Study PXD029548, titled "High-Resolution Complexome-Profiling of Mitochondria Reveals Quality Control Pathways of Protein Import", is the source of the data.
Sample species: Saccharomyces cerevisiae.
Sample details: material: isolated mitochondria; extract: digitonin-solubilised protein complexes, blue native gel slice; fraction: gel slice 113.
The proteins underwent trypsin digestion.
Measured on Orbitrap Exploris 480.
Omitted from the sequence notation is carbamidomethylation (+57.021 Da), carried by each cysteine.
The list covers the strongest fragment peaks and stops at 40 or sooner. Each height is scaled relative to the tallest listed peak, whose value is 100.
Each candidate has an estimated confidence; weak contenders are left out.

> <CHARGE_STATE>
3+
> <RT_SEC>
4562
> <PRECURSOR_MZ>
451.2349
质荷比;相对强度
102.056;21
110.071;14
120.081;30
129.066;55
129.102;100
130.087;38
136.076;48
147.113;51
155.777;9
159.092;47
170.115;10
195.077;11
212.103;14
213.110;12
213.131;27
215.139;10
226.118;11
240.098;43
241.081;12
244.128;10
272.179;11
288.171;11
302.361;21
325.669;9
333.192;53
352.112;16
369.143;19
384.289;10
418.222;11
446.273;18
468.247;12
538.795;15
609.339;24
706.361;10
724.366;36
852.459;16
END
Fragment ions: 129.102 y(1)-H2O | 333.192 y(2) | 147.113 y(1) | 136.076 imm. Y | 159.092 imm. W | 240.098 b(2)-H2O | 130.087 y(1)-NH3 | 724.366 y(5) | 609.339 y(4) | 102.056 a(1) | 369.143 b(3)-H2O | 446.273 y(3) | 852.459 y(6) | 538.795 y(8)-H2O^2 | 241.081 b(2)-NH3 | 418.222 y(6)-NH3^2 | 244.128 int(KD) | 706.361 y(5)-H2O
Suggested sequence: EQEIKDYLWK
Chance of being right: 99%
Modifications: none; Molecular formula: C63H94N14O19; Calculated mass: 1350.6820 Da; Cleavages seen: 6 of 9; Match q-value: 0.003; From protein: Citrate synthase 3, mitochondrial (CIT3, P43635); Neutral mass: 1350.683 Da